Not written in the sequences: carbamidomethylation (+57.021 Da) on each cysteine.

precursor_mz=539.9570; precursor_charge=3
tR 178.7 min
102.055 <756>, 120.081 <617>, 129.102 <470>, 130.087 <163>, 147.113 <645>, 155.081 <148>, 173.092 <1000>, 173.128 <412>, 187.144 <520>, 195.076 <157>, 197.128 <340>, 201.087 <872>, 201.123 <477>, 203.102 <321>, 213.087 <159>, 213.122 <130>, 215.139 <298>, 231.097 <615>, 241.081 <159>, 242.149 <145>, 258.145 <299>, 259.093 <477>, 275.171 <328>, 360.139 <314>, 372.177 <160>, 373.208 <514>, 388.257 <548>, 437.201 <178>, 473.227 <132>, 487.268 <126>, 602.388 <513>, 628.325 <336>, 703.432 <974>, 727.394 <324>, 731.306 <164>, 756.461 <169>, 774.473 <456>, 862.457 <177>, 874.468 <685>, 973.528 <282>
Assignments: 147.113 [y1 +K], 275.171 [y2 +Q], 388.257 [y3 +L], 602.388 [y5 +TI], 703.432 [y6 +T], 774.473 [y7 +A], 259.093 [b2 +EE], 372.177 [b3 +L], 473.227 [b4 +T], 731.306 [b6 +EE], 129.102 [y1-H2O], 130.087 [y1-NH3], 258.145 [y2-NH3], 756.461 [y7-H2O], 241.081 [b2-H2O], 102.055 [a1], 231.097 [a2], 155.081 [int(AT-H2O)], 173.092 [int(AT)], 187.144 [int(LT-CO)], 197.128 [int(LT-H2O)], 203.102 [int(TT)], 215.139 [int(LT)], 242.149 [int(LQ)], 360.139 [int(TEE)]
Ranked matches: {"EELTEELATTILQK": 0.99}
Molecular formula: C70H120N16O27 | Mass error: -1.1 ppm | Bonds covered: 10 of 13 | Source protein: Rab effector MyRIP (MYRIP, Q8NFW9) | Protein positions: 230-243 | Neutral mass: 1616.849 Da | Residues the ladder does not order: T10-I11

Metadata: Sampled organism(s): Homo sapiens. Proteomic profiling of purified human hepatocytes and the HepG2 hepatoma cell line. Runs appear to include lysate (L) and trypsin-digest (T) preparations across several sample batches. Conditions of this sample: method: Q Exactive, LC-MS/MS. The protease here was trypsin. The peptide ions were fragmented by HCD.